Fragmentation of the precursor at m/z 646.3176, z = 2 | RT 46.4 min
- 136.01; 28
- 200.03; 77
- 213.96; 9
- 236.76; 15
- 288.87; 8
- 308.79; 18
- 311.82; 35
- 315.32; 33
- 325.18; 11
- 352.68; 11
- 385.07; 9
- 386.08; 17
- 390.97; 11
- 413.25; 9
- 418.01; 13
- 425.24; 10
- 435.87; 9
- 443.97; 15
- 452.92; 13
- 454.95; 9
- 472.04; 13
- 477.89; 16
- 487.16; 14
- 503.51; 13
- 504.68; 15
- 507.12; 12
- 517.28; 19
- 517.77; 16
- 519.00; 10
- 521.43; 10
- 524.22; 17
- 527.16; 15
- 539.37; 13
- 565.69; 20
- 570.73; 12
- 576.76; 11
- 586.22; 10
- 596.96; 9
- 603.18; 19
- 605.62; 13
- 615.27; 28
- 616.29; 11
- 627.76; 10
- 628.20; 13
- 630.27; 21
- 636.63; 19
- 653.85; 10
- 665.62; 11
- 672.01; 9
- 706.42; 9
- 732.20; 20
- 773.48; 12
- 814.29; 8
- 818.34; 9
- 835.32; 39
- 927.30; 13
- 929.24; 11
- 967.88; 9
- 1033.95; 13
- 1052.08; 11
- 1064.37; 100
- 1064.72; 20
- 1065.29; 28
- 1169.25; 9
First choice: NINDGYGATAPAK (0.99)
PTMs: none; Elemental formula: C55H86N16O20; Monoisotopic mass: 1290.6204 Da; Error: +0.2 ppm; Explained intensity: 33%; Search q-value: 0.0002; Protein: Phosphoglucosamine mutase (glmM, Q0K8Y7); Neutral mass: 1290.621 Da; Stretches of unproven order: N1-I2, N3-D4, G5-Y6, G7-A8, P11-K13
Peak identities:
- 136.01; 28 immonium Y
- 200.03; 77 a2
- 213.96; 9 none
- 236.76; 15 none
- 288.87; 8 none
- 308.79; 18 none
- 311.82; 35 none
- 315.32; 33 y3
- 325.18; 11 none
- 352.68; 11 none
- 385.07; 9 none
- 386.08; 17 y4
- 390.97; 11 none
- 413.25; 9 none
- 418.01; 13 none
- 425.24; 10 none
- 435.87; 9 none
- 443.97; 15 none
- 452.92; 13 none
- 454.95; 9 none
- 472.04; 13 none
- 477.89; 16 none
- 487.16; 14 y5
- 503.51; 13 none
- 504.68; 15 none
- 507.12; 12 none
- 517.28; 19 none
- 517.77; 16 none
- 519.00; 10 none
- 521.43; 10 none
- 524.22; 17 none
- 527.16; 15 none
- 539.37; 13 none
- 565.69; 20 none
- 570.73; 12 none
- 576.76; 11 none
- 586.22; 10 none
- 596.96; 9 none
- 603.18; 19 none
- 605.62; 13 none
- 615.27; 28 y7
- 616.29; 11 y7 iso1
- 627.76; 10 none
- 628.20; 13 none
- 630.27; 21 none
- 636.63; 19 none
- 653.85; 10 none
- 665.62; 11 none
- 672.01; 9 none
- 706.42; 9 none
- 732.20; 20 none
- 773.48; 12 none
- 814.29; 8 none
- 818.34; 9 y9-NH3
- 835.32; 39 y9
- 927.30; 13 none
- 929.24; 11 none
- 967.88; 9 none
- 1033.95; 13 none
- 1052.08; 11 none
- 1064.37; 100 y11
- 1064.72; 20 none
- 1065.29; 28 none
- 1169.25; 9 none

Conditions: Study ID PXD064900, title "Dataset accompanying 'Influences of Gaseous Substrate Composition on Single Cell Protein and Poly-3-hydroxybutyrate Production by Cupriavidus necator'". Biological source: Cupriavidus necator H16. Recorded for this sample: strain: H16 (ATCC 17699); material: cell pellet; medium: defined minimal medium DSM 55 modified. Protease used: trypsin. For these measurements the instrument was Orbitrap Fusion Lumos. Expect fragment mass errors of up to 0.5 m/z.